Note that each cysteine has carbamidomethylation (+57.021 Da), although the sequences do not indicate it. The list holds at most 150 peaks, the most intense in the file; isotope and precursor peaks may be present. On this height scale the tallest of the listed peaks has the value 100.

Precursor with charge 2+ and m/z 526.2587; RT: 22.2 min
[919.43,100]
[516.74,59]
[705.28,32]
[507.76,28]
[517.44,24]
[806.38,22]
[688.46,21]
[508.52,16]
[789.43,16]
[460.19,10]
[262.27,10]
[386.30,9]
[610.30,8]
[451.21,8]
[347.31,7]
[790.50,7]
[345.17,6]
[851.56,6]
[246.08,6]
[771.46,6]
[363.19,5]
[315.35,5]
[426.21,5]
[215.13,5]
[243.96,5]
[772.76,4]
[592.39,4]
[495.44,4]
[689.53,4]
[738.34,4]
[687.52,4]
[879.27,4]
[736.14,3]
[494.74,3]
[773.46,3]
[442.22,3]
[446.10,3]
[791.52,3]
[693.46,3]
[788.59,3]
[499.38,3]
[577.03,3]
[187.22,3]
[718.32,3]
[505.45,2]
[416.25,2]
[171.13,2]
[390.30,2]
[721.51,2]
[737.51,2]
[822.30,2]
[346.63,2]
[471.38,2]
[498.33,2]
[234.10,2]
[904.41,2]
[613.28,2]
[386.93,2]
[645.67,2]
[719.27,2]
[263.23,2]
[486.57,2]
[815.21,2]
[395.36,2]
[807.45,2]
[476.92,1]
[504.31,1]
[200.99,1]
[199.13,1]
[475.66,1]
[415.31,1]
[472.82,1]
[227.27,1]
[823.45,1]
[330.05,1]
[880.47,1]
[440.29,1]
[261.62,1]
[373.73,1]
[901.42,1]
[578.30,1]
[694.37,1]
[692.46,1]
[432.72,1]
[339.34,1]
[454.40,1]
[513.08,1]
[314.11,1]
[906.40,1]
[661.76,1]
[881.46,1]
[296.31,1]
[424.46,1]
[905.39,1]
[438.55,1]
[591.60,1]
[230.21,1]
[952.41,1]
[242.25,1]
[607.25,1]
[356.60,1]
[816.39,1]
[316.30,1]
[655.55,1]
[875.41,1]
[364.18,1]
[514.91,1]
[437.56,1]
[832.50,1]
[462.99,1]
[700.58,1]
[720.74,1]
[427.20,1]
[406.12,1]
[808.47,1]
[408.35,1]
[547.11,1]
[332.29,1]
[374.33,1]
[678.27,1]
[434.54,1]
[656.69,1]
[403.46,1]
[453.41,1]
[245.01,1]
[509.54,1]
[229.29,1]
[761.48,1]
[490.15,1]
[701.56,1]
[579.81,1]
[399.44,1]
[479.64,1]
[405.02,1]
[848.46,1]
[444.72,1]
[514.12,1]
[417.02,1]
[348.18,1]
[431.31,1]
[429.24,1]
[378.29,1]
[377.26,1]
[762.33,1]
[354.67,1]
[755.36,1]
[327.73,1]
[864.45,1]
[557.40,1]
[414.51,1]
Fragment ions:
| m/z | ion |
|---|---|
| 246.08 | y2 +LN |
| 347.31 | y3 +T |
| 460.19 | y4 +I |
| 822.30 | y7 +CDS |
| 390.30 | b3 +KTC |
| 705.28 | b6 +DSI |
| 806.38 | b7 +T |
| 919.43 | b8 +L |
| 442.22 | y4-H2O |
| 789.43 | b7-NH3 |
| 517.44 | prec-H2O^2 |
| 790.50 | b7-NH3+i |
| 807.45 | b7+i |
| 823.45 | y7+i |
Interpretation: KTCDSITLN
Confidence: high, 99%
Runners-up: n/a
Molecular formula: C42H74N12O17S
Intensity explained: 39%
Bond coverage: 6 of 8

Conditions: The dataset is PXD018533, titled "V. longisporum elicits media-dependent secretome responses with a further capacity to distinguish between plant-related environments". Taxonomy: Verticillium longisporum. Recorded for this sample: strain: Vl43; material: culture supernatant (exoproteome); medium: simulated xylem medium; time: 4 days in test medium after 4 days pre-culture. Digestion of the proteins employed trypsin. The instrument was LTQ Orbitrap Velos, and the fragmentation method was CID. MS2 resolution: low (0.5 m/z tolerance).